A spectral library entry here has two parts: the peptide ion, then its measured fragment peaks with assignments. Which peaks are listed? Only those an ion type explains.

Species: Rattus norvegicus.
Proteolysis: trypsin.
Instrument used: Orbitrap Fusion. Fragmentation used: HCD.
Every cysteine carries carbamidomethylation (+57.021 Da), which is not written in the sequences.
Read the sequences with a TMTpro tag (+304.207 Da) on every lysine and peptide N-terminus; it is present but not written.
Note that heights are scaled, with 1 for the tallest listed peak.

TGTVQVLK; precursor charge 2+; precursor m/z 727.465
```
228.134(0.061) [VQ internal]
305.214(0.389) [cleaved tag]
378.267(0.072) [a1]
406.262(0.424) [b1]
451.320(1.000) [y1]
463.283(0.145) [b2]
536.336(0.111) [a3]
546.321(0.085) [b3-H2O]
564.331(0.485) [b3]
564.404(0.670) [y2]
635.404(0.170) [a4]
645.389(0.103) [b4-H2O]
663.399(0.533) [b4]
663.472(0.379) [y3]
718.459(0.116) [precursor-H2O++]
763.463(0.100) [a5]
774.504(0.091) [y4-NH3]
791.458(0.869) [b5]
791.530(0.314) [y4]
862.531(0.112) [a6]
890.526(0.624) [b6]
890.600(0.139) [y5]
1003.610(0.384) [b7]
1048.668(0.162) [y7]
```
Estimated confidence: high

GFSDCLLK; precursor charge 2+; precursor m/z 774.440
```
305.214(0.303) [cleaved tag]
362.236(0.354) [b1]
451.320(1.000) [y1]
481.309(0.129) [a2]
509.304(0.255) [b2]
564.404(0.398) [y2]
596.336(0.085) [b3]
677.487(0.138) [y3]
711.363(0.580) [b4]
837.518(0.341) [y4]
843.397(0.194) [a5]
871.393(0.499) [b5]
952.545(0.084) [y5]
956.483(0.206) [a6]
984.477(0.489) [b6]
1039.577(0.134) [y6]
1069.566(0.089) [a7]
1097.562(0.350) [b7]
1186.645(0.083) [y7]
```
Estimated confidence: high

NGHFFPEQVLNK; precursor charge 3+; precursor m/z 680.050
```
120.081(0.225) [imm(F)]
199.108(0.107) [PE-CO internal]
227.103(0.231) [PE internal]
305.215(0.190) [cleaved tag]
307.173(1.000) [b3++]
355.161(0.460) [PEQ internal]
380.707(0.527) [b4++]
419.258(0.091) [b1]
451.320(0.337) [y1]
454.241(0.211) [b5++]
476.279(0.297) [b2]
548.336(0.054) [y2-NH3]
565.363(0.446) [y2]
567.289(0.097) [b7++]
585.343(0.157) [a3]
613.338(0.546) [b3]
631.318(0.097) [b8++]
678.447(0.431) [y3]
732.412(0.142) [a4]
760.407(0.325) [b4]
777.516(0.113) [y4]
879.480(0.173) [a5]
907.475(0.284) [b5]
1131.669(0.067) [y7]
```
Estimated confidence: high

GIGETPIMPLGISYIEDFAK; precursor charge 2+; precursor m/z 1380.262
```
183.149(0.100) [PI-CO internal]
211.144(0.093) [PI internal]
268.166(0.124) [PLG internal]
305.215(0.273) [cleaved tag]
342.184(0.060) [PIM internal]
362.236(0.411) [b1]
381.250(0.064) [PLGI internal]
447.326(0.213) [a2]
451.320(0.644) [y1]
475.320(0.454) [b2]
522.357(0.323) [y2]
532.342(0.192) [b3]
633.390(0.204) [a4]
661.384(0.820) [b4]
669.426(0.505) [y3]
734.438(0.196) [a5]
744.422(0.135) [b5-H2O]
762.432(1.000) [b5]
784.452(0.254) [y4]
859.487(0.069) [b6]
913.495(0.224) [y5]
944.574(0.311) [a7]
972.569(0.655) [b7]
1026.578(0.133) [y6]
1103.609(0.552) [b8]
1189.641(0.079) [y7]
1276.673(0.182) [y8]
1446.782(0.062) [y10]
1638.897(0.060) [y12-H2O]
1656.916(0.186) [y12]
```
Estimated confidence: high

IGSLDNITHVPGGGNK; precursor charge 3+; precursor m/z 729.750
```
209.140(0.093) [HV-CO internal]
211.119(0.085) [TH-CO internal]
237.135(0.058) [HV internal]
239.114(0.068) [TH internal]
305.214(0.115) [cleaved tag]
338.182(0.046) [THV internal]
390.304(0.044) [a1]
417.244(0.125) [y6++]
418.299(0.169) [b1]
451.320(0.179) [y1]
475.320(0.043) [b2]
562.352(0.130) [b3]
565.363(0.040) [y2]
619.347(0.122) [b9-H2O++]
622.384(0.038) [y3]
628.352(0.125) [b9++]
675.437(0.116) [b4]
679.406(0.082) [y4]
736.428(0.109) [y5]
790.463(0.249) [b5]
816.454(0.039) [y6-NH3]
833.480(1.000) [y6]
904.506(0.396) [b6]
932.549(0.063) [y7]
989.596(0.048) [a7]
1017.590(0.190) [b7]
1100.628(0.280) [b8-H2O]
1118.638(0.325) [b8]
```
Estimated confidence: high

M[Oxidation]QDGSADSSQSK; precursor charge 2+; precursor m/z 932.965
```
305.214(0.167) [cleaved tag]
451.320(0.212) [y1]
452.250(0.119) [b1]
516.310(0.052) [b2-CH4SO]
538.352(0.218) [y2]
631.337(0.276) [b3-CH4SO]
666.411(0.107) [y3]
688.359(0.050) [b4-CH4SO]
695.335(0.103) [b3]
753.442(0.088) [y4]
775.391(0.054) [b5-CH4SO]
840.475(0.310) [y5]
846.427(0.054) [b6-CH4SO]
900.965(1.000) [precursor-CH4SO++]
955.501(0.098) [y6]
961.454(0.211) [b7-CH4SO]
1025.453(0.071) [b7]
1026.539(0.067) [y7]
1170.592(0.220) [y9]
1263.578(0.041) [b10-CH4SO]
1285.620(0.053) [y10]
```
Estimated confidence: high